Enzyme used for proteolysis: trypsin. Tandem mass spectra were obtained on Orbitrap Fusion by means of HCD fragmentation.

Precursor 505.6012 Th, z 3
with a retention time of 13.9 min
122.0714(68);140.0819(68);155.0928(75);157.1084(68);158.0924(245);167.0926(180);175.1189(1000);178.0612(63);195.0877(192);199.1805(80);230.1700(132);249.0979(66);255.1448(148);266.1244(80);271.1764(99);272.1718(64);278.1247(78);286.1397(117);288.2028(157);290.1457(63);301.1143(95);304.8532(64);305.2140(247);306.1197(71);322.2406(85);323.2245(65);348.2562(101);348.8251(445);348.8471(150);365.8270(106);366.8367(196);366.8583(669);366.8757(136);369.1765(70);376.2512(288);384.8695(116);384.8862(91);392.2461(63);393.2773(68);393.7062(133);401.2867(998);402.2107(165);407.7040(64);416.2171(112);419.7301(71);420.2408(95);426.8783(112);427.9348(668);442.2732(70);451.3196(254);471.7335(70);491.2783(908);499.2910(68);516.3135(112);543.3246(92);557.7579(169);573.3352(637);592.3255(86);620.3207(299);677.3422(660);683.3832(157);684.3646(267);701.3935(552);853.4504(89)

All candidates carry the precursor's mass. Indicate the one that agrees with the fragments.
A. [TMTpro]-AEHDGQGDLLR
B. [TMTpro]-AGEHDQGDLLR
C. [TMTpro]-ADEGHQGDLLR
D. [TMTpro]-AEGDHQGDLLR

Answer: C
Match counts for b and y ions: 10 for A, 10 for B, 14 for C and 12 for D.

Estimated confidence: 0.99
Interpreted peaks: 157.1084 [y1-H2O], 158.0924 [y1-NH3], 167.0926 [int(GH-CO)], 175.1189 [y1], 195.0877 [int(GH)], 266.1244 [int(HQ)], 271.1764 [y2-NH3], 286.1397 [int(GDL)], 288.2028 [y2], 301.1143 [int(QGD)], 305.2140 [whole tag], 348.2562 [a1], 376.2512 [b1], 401.2867 [y3], 407.7040 [b5^2], 419.7301 [y7^2], 471.7335 [b6^2], 491.2783 [b2], 499.2910 [y4-NH3], 516.3135 [y4], 557.7579 [b8^2], 573.3352 [y5], 592.3255 [a3], 620.3207 [b3], 677.3422 [b4], 683.3832 [y6-H2O], 684.3646 [y6-NH3], 701.3935 [y6]